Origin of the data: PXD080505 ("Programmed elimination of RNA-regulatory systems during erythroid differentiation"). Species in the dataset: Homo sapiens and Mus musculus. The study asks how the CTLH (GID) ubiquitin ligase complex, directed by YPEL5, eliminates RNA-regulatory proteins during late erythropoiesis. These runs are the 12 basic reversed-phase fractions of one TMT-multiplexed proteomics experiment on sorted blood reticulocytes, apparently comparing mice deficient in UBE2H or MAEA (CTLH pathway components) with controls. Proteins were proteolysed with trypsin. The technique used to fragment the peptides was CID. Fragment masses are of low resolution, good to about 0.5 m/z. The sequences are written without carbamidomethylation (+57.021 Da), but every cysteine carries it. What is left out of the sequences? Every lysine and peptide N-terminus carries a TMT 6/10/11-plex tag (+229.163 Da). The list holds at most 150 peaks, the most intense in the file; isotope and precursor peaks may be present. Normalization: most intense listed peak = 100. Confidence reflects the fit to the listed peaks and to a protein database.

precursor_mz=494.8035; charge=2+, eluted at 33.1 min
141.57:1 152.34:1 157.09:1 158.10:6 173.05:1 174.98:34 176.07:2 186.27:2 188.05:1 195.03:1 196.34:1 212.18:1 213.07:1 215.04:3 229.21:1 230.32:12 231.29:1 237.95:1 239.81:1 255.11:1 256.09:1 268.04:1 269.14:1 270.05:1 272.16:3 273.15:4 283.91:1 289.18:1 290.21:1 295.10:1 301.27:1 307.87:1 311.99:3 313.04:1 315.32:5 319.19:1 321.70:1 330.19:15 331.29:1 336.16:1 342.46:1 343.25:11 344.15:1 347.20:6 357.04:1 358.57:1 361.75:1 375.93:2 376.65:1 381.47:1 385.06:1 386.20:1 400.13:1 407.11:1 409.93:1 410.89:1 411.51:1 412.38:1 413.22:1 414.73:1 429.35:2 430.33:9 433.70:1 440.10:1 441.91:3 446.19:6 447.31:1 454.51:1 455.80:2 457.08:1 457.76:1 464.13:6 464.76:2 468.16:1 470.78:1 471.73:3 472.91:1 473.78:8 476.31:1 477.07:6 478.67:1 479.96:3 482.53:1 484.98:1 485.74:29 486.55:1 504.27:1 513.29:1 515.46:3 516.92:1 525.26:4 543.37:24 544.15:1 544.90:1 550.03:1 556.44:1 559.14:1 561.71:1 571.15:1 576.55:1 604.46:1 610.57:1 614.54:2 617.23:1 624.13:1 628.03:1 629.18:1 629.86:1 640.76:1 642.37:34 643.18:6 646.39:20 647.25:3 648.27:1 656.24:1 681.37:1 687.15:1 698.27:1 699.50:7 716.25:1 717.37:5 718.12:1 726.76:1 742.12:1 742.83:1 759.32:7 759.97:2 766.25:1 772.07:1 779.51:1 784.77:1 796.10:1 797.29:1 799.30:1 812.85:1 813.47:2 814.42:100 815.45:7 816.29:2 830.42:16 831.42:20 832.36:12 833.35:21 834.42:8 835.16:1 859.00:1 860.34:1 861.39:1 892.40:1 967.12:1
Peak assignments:
b6	814.42
y1	174.98
b4	642.37
p-18^2+	485.74
b3	543.37
y6	646.39
y3-17	330.19
b1	343.25
b2	430.33
b5	699.50
b6 iso1	815.45
y3	347.20
y1-17	158.10
b4 iso1	643.18
y4	446.19
a1	315.32
b3-18	525.26
y2-17	273.15
a3	515.46
y6 iso1	647.25
y2-18	272.16
y4 iso1	447.31
Leading candidate: LSLVGDR (0.98)
Modified residues: only the fixed ones; Theoretical neutral mass: 987.5916 Da; Precursor mass error: +0.9 ppm; Matched intensity: 60%; Bonds covered: 6 of 6; Protein's organism: Mus musculus; Precursor neutral mass: 987.592 Da